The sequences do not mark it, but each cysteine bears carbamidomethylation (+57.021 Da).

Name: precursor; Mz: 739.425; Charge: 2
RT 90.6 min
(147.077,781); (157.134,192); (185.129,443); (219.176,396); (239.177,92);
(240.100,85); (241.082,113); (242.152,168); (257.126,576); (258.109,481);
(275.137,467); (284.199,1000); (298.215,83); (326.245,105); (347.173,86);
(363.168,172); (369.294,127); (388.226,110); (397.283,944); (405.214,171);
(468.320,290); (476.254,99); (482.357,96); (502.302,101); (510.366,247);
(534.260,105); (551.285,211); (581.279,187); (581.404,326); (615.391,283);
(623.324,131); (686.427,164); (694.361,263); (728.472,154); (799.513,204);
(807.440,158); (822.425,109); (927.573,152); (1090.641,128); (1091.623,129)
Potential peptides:
1. ALVLIAFAQYLQQ: 99%
Chemical formula: C71H112N16O18; Explained intensity: 73%; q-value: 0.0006; From protein: Albumin (ALB, P02768); Precursor neutral mass: 1476.835 Da
Peak identities:
284.199 → b3+
397.283 → b4+
147.077 → y1+
257.126 → y2-H2O+
258.109 → y2-NH3+
275.137 → y2+
185.129 → b2+
581.404 → b6+
510.366 → b5+
551.285 → y4+
799.513 → b8+
157.134 → a2+
363.168 → internal AQY
405.214 → internal QYL
242.152 → internal LQ
728.472 → b7+
927.573 → b9+
1090.641 → b10+
388.226 → y3+
534.260 → y4-NH3+
326.245 → internal LVL
476.254 → internal AQYL
347.173 → internal FAQ
298.215 → internal LIA

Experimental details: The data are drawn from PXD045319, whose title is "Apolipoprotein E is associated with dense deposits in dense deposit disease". The biological material was derived from Homo sapiens. Experimental condition: material: laser-microdissected glomeruli (FFPE kidney biopsy); clinical group: C3 glomerulonephritis. Enzyme used for proteolysis: trypsin.